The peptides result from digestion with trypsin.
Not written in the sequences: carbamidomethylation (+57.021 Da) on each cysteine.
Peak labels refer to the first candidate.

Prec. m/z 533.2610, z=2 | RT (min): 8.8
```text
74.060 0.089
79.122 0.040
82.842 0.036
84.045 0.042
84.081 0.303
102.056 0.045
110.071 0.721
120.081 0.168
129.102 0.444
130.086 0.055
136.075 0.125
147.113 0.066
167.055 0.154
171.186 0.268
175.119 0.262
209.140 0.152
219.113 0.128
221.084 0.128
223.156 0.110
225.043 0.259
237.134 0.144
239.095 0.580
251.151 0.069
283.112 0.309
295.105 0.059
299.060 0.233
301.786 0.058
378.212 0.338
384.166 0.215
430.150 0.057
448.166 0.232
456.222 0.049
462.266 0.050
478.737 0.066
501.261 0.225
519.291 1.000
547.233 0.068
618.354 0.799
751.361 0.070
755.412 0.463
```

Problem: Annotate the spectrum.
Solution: 175.119 y1 +R; 462.266 y4 +SSI; 519.291 y5 +G; 618.354 y6 +V; 755.412 y7 +H; 378.212 y7++; 448.166 b3 +M(ox)YH; 547.233 b4 +V; 384.166 b3-CH4SO; 430.150 b3-H2O; 283.112 a2; 501.261 parent-CH4SO++; 209.140 int(HV-CO); 237.134 int(HV); 110.071 immonium H; 136.075 immonium Y

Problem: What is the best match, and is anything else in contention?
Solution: M(ox)YHVGSSIR (prob. 99%)